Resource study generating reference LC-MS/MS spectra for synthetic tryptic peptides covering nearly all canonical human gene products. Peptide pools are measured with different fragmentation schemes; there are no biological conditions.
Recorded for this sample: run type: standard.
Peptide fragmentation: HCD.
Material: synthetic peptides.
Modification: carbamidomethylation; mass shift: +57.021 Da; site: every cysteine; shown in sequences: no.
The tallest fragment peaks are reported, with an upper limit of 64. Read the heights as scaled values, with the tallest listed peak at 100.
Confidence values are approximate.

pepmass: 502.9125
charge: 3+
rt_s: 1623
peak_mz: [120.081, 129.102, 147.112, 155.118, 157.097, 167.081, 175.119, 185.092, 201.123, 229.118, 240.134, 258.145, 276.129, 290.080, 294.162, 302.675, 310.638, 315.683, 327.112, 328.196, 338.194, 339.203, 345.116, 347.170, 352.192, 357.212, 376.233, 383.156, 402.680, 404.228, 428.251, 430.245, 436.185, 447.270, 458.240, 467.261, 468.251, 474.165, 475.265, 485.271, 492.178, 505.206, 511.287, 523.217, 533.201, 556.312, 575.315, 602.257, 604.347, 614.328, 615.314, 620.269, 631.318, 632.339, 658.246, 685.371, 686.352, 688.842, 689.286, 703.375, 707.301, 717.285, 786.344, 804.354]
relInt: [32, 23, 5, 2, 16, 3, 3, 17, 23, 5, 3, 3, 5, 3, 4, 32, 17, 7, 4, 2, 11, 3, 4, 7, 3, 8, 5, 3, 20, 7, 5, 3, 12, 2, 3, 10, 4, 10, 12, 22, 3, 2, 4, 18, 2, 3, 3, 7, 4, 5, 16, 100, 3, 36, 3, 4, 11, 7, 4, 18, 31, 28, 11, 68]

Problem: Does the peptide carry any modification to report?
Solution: No, none to report.

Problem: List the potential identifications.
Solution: DLKQFAPSPSCEK
Confidence in the match: very strong, 99%

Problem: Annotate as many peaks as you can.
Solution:
  120.081 imm. F
  129.102 y1-H2O
  147.112 y1
  157.097 PS-CO internal
  167.081 PS-H2O internal
  185.092 PS internal
  201.123 a2
  229.118 b2
  258.145 y2-H2O
  290.080 CE internal
  310.638 y5(2+)
  339.203 b3-H2O
  347.170 QFA internal
  352.192 b6(2+)
  357.212 b3
  402.680 y7(2+)
  404.228 KQF internal
  436.185 y3
  467.261 b4-H2O
  474.165 PSCE internal
  475.265 KQFA internal
  485.271 b4
  505.206 y4-H2O
  523.217 y4
  602.257 y5-H2O
  604.347 a5
  614.328 b5-H2O
  615.314 b5-NH3
  620.269 y5
  632.339 b5
  658.246 PSPSCE internal
  685.371 b6-H2O
  686.352 b6-NH3
  689.286 y6-H2O
  703.375 b6
  707.301 y6
  786.344 y7-H2O
  804.354 y7

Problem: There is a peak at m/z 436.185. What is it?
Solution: m/z 436.185, ion y3, the last 3 residues (CEK), charge 1+.

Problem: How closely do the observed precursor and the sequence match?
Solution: Expected m/z 502.9134; deviation -1.8 ppm.

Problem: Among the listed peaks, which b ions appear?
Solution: b2, b3, b4, b5 and b6.

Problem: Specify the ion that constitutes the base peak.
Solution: What appears at m/z 620.269 is y5, namely the last 5 residues (PSCEK), charge 1+.